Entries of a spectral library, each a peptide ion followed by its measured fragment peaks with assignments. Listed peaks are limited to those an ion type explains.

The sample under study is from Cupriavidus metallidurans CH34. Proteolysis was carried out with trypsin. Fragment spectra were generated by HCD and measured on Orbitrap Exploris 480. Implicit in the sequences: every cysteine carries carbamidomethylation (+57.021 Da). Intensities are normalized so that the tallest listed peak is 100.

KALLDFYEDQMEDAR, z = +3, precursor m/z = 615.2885
158.093/20 y1-NH3
175.119/80 y1
246.155/100 y2
361.184/27 y3
490.222/49 y4
621.262/54 y5
688.407/36 b6
732.308/24 y6-NH3
749.327/20 y6
864.355/33 y7
Chance of being right: 0.99

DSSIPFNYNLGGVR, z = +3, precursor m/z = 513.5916
158.093/9 y1-NH3
173.128/18 internal SI-CO
175.071/33 a2
175.119/28 y1
183.112/6 internal SI-H2O
185.056/21 b2-H2O
201.123/7 internal SI
203.066/15 b2
217.133/64 internal PF-CO
228.134/5 internal NL
245.128/28 internal PF
250.119/6 internal NY-CO
257.161/6 y2-NH3
272.087/64 b3-H2O
278.114/11 internal NY
290.098/18 b3
331.213/12 y3
359.171/44 internal PFN
371.203/12 y4-NH3
385.171/13 b4-H2O
388.230/100 y4
403.183/6 b4
501.314/50 y5
522.234/10 internal PFNY
560.284/8 y10-NH3++
568.798/6 y10++
598.328/14 y6-NH3
615.357/51 y6
636.275/6 internal PFNYN
761.390/7 y7-NH3
778.421/31 y7
875.436/16 y8-NH3
892.462/56 y8
1022.499/12 y9-NH3
1039.532/30 y9
1136.579/7 y10
Chance of being right: 0.99